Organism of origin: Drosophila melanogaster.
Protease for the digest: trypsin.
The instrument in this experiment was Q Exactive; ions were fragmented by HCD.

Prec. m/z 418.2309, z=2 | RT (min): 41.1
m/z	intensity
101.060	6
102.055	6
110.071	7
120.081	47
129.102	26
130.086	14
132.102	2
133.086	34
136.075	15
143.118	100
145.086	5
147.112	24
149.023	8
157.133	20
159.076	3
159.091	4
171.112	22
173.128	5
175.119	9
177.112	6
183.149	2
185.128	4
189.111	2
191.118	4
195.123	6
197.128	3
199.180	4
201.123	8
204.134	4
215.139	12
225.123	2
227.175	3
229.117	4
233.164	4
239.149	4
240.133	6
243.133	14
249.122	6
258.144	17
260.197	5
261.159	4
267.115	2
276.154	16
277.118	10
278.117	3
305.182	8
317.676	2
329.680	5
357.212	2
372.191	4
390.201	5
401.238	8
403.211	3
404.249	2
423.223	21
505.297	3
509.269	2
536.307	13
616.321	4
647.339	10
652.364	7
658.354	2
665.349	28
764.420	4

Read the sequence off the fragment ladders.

Converting the precursor at m/z 418.2309 (2+) to neutral mass gives 834.447 Da.

Start at 19.018 (water plus a proton) and follow the y series from the C-terminus:
y1 147.112: +128.094 = K
y2 276.154: +129.042 = E
y3 423.223: +147.069 = F
y4 536.307: +113.084 = L/I
y5 665.349: +129.042 = E
y6 764.420: +99.071 = V
From the final y ion to the whole peptide (MH+): 71.03 = A

The matched peptide reads AVELFEK and has a calculated mass of 834.449 Da. Telling L from I takes more than these masses.

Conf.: 99%
Assigned peaks:
102.055,imm(E)
120.081,imm(F)
129.102,y1-H2O+
130.086,y1-NH3+
143.118,a2+
147.112,y1+
171.112,b2+
201.123,int VE-CO
215.139,int EL-CO
225.123,int EL-H2O
229.117,int VE
233.164,int LF-CO
243.133,int EL
249.122,int FE-CO
258.144,y2-H2O+
261.159,int LF
276.154,y2+
277.118,int FE
372.191,int ELF-H2O
390.201,int ELF
423.223,y3+
536.307,y4+
647.339,y5-H2O+
665.349,y5+
764.420,y6+